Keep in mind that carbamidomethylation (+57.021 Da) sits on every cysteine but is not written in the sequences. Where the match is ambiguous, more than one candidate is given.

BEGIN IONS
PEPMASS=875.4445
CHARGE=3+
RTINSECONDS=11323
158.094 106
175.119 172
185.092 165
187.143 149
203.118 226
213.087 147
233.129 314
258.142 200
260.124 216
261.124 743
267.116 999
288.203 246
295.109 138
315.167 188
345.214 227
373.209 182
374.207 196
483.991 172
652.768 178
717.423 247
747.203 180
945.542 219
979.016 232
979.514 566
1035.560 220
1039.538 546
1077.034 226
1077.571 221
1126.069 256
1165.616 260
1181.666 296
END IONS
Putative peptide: M(ox)FPYIYAEQNGIHVIDLIQTSR
Posterior probability: 0.90
Modifications: oxidation on M1; Formula: C119H182N30O35S; Monoisotopic mass: 2623.3105 Da; Precursor error: +0.5 ppm; Backbone bonds with an ion: 7 of 21; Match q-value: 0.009; Order not shown by the fragments: M1-F2, P3-Y4, Y6-I12, H13-V14, I15-D16, L17-S21
Assignments:
| m/z | ion |
|---|---|
| 175.119 | y1 |
| 717.423 | y6 |
| 945.542 | y8 |
| 1181.666 | y10 |
| 979.016 | y17²⁺ |
| 1035.560 | y18²⁺ |
| 1165.616 | y20²⁺ |
| 295.109 | b2 |
| 158.094 | y1-NH3 |
| 267.116 | a2 |
| 374.207 | internal PYI |

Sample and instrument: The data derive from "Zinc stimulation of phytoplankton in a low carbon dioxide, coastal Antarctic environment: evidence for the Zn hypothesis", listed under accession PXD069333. Proteolytic enzyme: trypsin. Acquisition instrument: Orbitrap Fusion.